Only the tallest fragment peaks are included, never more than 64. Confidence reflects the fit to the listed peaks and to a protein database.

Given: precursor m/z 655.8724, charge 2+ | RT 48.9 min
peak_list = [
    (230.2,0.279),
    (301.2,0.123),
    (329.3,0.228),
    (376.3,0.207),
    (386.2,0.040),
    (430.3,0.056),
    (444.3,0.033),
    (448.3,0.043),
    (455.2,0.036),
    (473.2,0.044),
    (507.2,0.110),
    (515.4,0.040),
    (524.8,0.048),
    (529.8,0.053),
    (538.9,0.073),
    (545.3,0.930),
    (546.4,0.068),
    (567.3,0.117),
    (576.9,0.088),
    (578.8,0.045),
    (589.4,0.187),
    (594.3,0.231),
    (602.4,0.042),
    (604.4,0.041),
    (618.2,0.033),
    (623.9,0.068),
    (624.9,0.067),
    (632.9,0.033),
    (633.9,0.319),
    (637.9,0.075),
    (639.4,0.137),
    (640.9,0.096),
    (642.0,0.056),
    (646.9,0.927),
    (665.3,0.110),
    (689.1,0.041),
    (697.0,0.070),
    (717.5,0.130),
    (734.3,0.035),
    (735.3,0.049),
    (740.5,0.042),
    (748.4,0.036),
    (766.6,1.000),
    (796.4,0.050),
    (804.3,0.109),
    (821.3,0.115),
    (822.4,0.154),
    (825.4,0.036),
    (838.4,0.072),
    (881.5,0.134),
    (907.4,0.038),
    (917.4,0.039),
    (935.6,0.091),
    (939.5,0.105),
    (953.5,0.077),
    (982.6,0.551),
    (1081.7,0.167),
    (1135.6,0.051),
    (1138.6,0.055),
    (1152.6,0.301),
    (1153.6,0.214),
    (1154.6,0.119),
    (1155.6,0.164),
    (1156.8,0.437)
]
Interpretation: (+229.16)-VTDTASMK(+229.16)
Conf.: confident, 99%
Other possibilities: none found
PTMs: a TMT 6/10/11-plex tag on the N-terminus and a TMT 6/10/11-plex tag on K8
Share of listed intensity explained: 53%
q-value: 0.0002
Source protein: Phospholipase B-like 1 (PLBD1, Q6P4A8)
Organism: Homo sapiens
Measured neutral mass: 1309.730 Da
Order not shown by the fragments: none
Labelled peaks:
766.6  y5
545.3  b3
646.9  precursor-H2O^2
982.6  y7
594.3  y3
329.3  b1
376.3  y1
881.5  y6
717.5  b5
301.2  a1
665.3  y4
507.2  y2
804.3  b6
935.6  b7
546.4  b3 isotope
430.3  b2
917.4  b7-H2O
748.4  y5-H2O

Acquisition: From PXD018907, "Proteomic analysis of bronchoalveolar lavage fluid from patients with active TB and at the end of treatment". Source organism: Homo sapiens. The sample: material: bronchoalveolar lavage fluid supernatant; mixed groups: active TB pretreatment and end of treatment in one TMT set; extract: albumin and IgG depleted, C18 StageTip fractionated peptides; fraction: fraction 3. Proteins were subjected to digestion with trypsin. Data were collected with CID fragmentation on Orbitrap Fusion Lumos. Fragment masses are of low resolution, good to about 0.5 m/z.